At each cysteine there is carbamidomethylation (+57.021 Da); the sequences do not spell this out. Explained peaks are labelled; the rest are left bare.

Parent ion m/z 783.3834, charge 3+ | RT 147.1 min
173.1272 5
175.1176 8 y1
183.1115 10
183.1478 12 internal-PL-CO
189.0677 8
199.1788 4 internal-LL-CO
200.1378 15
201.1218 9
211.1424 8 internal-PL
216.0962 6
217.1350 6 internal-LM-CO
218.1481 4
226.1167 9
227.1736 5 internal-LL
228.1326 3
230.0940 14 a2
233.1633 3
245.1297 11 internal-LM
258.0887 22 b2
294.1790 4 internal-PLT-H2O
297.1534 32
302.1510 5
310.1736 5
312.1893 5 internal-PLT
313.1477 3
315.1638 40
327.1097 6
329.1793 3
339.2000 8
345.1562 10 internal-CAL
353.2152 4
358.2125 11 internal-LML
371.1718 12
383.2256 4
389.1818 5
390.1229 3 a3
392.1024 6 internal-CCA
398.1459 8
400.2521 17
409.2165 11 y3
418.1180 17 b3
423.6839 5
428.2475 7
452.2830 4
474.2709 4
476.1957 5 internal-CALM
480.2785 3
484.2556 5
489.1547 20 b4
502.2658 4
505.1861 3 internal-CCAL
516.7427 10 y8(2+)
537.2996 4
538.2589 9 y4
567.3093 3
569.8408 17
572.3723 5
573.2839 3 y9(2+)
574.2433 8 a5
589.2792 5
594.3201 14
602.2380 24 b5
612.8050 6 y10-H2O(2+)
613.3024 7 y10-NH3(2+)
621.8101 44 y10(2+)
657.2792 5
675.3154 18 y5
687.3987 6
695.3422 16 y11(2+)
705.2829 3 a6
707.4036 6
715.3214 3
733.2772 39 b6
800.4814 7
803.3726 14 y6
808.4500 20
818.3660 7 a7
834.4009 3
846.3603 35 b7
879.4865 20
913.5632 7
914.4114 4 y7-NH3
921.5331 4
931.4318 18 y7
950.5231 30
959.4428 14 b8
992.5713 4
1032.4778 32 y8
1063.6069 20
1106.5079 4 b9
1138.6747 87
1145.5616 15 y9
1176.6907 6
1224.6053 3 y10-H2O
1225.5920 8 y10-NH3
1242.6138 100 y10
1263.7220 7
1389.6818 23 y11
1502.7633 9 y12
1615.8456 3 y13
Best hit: PCCALMLLFPLTQQHESFR
P(correct): 99%
Modified residues: only the fixed ones
Matched intensity: 55%
Bond coverage: 16 of 18
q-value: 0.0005
Protein match: Ubiquitin carboxyl-terminal hydrolase (UCHL1, A0A671YXK2)
Species: Sparus aurata

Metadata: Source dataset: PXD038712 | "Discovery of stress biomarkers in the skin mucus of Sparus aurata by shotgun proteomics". The biological material was derived from Sparus aurata. Recorded for this sample: material: skin mucus; treatment: hypoxia. Digestion enzyme: trypsin. The spectra were recorded on Q Exactive.